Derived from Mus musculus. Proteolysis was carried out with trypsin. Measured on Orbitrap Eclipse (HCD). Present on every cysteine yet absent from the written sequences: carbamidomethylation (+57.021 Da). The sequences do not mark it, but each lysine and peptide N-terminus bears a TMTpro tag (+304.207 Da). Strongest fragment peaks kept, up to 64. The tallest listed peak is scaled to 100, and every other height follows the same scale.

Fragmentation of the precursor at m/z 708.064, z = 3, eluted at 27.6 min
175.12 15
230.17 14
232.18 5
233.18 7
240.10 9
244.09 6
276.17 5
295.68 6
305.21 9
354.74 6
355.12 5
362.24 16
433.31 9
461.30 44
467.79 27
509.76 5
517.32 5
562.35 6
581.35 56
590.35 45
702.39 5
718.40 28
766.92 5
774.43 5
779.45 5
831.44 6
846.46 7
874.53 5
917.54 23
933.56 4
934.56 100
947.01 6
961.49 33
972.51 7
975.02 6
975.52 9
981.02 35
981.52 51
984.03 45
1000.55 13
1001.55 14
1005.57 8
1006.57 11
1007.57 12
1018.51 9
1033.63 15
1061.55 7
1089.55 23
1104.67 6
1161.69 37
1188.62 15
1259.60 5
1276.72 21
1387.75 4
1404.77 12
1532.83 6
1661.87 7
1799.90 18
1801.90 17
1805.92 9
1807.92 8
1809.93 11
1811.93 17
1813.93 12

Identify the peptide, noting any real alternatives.
* GVEQQDGAVPEKTR [99%]

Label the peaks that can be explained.
y1 = 175.12, QD internal = 244.09, y2 = 276.17, whole tag = 305.21, y3^2+ = 354.74, b1 = 362.24, a2 = 433.31, b2 = 461.30, y5^2+ = 467.79, y6^2+ = 517.32, a3 = 562.35, y8^2+ = 581.35, b3 = 590.35, precursor-17^3+ = 702.39, b4 = 718.40, y11^2+ = 766.92, y12^2+ = 831.44, b5 = 846.46, y5-17 = 917.54, y5 = 934.56, b6 = 961.49, b7 = 1018.51, y6 = 1033.63, a8 = 1061.55, b8 = 1089.55, y7 = 1104.67, y8 = 1161.69, b9 = 1188.62, y9 = 1276.72, y10-17 = 1387.75, y10 = 1404.77, y11 = 1532.83, y12 = 1661.87

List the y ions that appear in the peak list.
y1, y2, y3, y5, y6, y7, y8, y9, y10, y11 and y12.

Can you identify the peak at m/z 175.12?
The peak at m/z 175.12 comes from y1, that is, the last residue (R), charge 1+.

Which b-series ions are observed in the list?
b1, b2, b3, b4, b5, b6, b7, b8 and b9.